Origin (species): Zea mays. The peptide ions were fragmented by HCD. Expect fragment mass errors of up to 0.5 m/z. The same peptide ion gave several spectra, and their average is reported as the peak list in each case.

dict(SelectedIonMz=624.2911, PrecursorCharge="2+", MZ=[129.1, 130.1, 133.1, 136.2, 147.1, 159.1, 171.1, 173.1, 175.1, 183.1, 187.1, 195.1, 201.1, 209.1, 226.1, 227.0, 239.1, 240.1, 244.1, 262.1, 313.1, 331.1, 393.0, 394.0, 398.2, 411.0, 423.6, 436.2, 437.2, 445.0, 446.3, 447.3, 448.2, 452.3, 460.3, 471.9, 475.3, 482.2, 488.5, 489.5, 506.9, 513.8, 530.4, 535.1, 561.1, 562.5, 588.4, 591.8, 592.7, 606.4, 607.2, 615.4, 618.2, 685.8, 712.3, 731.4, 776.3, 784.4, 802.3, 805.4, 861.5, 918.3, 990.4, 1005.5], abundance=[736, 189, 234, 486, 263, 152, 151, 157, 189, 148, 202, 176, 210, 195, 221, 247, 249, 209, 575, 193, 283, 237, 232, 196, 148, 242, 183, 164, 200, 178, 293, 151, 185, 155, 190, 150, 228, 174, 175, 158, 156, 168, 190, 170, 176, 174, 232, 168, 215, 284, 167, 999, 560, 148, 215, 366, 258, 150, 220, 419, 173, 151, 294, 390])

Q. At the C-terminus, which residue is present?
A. Lysine, symbol K.

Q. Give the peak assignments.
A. [(147.1, "y(1)"), (244.1, "y(2)"), (331.1, "y(3)"), (561.1, "y(5)"), (618.2, "y(6)"), (731.4, "y(7)"), (452.3, "y(9)(2+)"), (990.4, "y(10)"), (129.1, "y(1)-H2O"), (226.1, "y(2)-H2O"), (313.1, "y(3)-H2O"), (446.3, "y(4) or b(4)"), (784.4, "y(8)-H2O or b(8)-H2O"), (802.3, "b(8) or y(8)"), (615.4, "precursor-H2O(2+)")]

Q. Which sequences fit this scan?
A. QESTALGDDSPK [almost certain]

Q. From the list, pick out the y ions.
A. y1, y2, y3, y5, y6, y7, y9 and y10.

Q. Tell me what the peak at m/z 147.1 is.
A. m/z 147.1 is assigned as y(1), that is, the last residue (K), charge 1+.